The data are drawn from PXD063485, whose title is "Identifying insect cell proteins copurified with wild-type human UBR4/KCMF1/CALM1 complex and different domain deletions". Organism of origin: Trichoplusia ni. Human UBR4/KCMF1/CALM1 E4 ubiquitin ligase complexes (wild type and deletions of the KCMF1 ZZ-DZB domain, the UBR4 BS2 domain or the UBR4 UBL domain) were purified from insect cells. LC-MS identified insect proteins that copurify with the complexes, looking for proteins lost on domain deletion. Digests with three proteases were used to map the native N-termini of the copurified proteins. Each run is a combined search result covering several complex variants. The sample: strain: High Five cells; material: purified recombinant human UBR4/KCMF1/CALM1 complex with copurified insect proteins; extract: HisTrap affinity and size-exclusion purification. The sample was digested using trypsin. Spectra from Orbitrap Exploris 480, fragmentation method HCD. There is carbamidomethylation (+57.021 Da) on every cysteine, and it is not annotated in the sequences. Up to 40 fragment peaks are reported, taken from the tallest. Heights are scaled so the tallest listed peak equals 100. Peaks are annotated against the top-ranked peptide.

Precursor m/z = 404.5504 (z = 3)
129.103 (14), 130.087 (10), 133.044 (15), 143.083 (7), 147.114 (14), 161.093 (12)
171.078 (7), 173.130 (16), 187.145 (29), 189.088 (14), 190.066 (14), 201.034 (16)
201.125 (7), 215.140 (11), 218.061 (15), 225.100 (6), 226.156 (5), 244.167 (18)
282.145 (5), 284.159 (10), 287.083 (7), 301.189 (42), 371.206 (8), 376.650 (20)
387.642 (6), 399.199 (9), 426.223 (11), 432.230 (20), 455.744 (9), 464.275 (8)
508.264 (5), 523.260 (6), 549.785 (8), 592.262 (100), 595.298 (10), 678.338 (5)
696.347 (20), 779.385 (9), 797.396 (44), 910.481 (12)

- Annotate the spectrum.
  [(147.114, "y1"), (371.206, "y3"), (508.264, "y4"), (595.298, "y5"), (696.347, "y6"), (797.396, "y7"), (399.199, "y7^2"), (910.481, "y8"), (455.744, "y8^2"), (549.785, "y10^2"), (201.125, "b2"), (129.103, "y1-H2O"), (130.087, "y1-NH3"), (678.338, "y6-H2O"), (779.385, "y7-H2O"), (284.159, "b3-H2O"), (173.130, "a2")]

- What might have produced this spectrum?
  ISTLTTSHSHK
Reliability: 99%

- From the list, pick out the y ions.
  y1, y3, y4, y5, y6, y7, y8 and y10.

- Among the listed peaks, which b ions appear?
  b2.